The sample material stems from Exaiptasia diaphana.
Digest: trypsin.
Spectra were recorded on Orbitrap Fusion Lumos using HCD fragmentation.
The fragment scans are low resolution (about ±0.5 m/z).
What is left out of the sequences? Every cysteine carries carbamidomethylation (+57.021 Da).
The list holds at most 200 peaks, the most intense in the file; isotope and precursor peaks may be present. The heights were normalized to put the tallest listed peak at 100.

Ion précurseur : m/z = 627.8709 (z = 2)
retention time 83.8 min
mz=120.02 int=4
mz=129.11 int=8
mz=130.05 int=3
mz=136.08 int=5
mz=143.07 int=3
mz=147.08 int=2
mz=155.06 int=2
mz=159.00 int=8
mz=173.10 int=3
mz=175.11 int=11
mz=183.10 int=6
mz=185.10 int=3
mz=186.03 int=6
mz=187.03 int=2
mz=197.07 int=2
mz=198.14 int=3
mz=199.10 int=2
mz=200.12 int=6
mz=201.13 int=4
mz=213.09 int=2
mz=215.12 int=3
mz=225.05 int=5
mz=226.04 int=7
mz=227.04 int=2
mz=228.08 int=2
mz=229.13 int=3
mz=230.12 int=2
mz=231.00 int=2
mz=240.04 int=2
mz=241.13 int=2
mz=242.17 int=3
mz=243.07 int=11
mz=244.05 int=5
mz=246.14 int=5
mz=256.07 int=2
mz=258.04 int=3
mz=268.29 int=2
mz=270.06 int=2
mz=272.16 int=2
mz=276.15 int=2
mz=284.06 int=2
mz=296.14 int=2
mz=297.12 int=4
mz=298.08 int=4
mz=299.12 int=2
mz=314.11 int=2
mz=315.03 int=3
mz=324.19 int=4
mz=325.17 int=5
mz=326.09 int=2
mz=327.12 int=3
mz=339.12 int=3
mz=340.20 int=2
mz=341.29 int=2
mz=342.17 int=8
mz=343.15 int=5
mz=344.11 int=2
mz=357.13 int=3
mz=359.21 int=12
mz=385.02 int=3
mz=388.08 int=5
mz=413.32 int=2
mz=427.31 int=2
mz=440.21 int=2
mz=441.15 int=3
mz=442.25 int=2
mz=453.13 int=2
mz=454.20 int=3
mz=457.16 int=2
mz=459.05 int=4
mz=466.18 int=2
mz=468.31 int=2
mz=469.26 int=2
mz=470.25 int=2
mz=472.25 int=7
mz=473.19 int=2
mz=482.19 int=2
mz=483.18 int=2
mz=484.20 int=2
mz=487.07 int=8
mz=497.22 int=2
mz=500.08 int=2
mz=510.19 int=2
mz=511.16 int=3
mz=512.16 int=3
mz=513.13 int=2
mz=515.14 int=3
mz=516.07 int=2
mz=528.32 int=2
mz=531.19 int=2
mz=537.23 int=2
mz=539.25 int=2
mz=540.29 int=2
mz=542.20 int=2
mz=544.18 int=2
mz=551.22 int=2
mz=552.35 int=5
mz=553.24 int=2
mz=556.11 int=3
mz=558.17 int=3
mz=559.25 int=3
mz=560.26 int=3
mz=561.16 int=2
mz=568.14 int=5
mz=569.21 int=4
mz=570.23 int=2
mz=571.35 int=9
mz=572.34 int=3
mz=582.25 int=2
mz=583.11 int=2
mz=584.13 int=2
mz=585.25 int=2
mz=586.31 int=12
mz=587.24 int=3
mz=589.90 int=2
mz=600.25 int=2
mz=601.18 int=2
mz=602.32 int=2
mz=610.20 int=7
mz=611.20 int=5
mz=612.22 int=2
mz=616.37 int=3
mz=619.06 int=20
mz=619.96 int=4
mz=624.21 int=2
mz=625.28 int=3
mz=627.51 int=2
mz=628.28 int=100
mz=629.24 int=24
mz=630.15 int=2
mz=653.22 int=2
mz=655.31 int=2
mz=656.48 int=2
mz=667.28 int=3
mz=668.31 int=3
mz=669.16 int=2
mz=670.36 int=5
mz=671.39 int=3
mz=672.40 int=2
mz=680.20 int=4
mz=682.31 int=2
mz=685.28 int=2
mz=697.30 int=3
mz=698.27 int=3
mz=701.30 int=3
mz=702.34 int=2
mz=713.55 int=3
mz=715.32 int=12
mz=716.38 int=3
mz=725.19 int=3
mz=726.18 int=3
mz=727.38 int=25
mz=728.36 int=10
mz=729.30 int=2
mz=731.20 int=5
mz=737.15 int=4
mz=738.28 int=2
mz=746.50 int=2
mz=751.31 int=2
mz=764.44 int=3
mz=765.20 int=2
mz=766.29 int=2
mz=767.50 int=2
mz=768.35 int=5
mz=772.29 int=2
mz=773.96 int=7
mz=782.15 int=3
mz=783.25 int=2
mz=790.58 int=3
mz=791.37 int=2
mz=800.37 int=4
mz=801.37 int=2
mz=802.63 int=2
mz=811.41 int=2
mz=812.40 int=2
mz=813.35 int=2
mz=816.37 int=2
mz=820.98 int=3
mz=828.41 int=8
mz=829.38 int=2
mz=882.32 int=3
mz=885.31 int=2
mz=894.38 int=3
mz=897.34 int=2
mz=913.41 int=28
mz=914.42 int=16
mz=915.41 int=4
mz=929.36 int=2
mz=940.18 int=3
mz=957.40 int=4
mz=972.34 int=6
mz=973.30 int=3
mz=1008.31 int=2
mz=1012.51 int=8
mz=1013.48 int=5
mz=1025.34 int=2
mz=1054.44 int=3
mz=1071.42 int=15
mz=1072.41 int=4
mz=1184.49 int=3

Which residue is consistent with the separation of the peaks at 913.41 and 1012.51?
The distance between the peaks is 99.10, which fits the residue mass of valine (V), 99.07.

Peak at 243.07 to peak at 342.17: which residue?
A gap of 99.10 fits valine (V), residue mass 99.07.

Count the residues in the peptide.
It has 11 residues.

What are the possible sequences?
QNVWGVVLALR 98%

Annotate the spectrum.
913.41 [y8] | 727.38 [y7] | 619.06 [precursor-H2O^2] | 914.42 [y8 13C] | 359.21 [y3] | 175.11 [y1] | 243.07 [b2] | 728.36 [y7 13C] | 571.35 [y5] | 1012.51 [y9] | 342.17 [b3] | 159.00 [immonium W] | 472.25 [y4] | 226.04 [b2-NH3] | 225.05 [b2-H2O] | 1013.48 [y9 13C] | 670.36 [y6] | 325.17 [b3-NH3] | 324.19 [b3-H2O] | 511.16 [b4-NH3] | 572.34 [y5 13C] | 667.28 [b6-NH3] | 215.12 [a2] | 510.19 [b4-H2O] | 314.11 [a3] | 473.19 [y4 13C] | 528.32 [b4]

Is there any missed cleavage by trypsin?
Count: 0.

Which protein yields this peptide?
Calponin-homology (CH) domain-containing protein (A0A913YMJ7), residues 116 to 126 (not unique: other genes encoding it, 1).

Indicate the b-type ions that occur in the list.
b2, b3 and b4.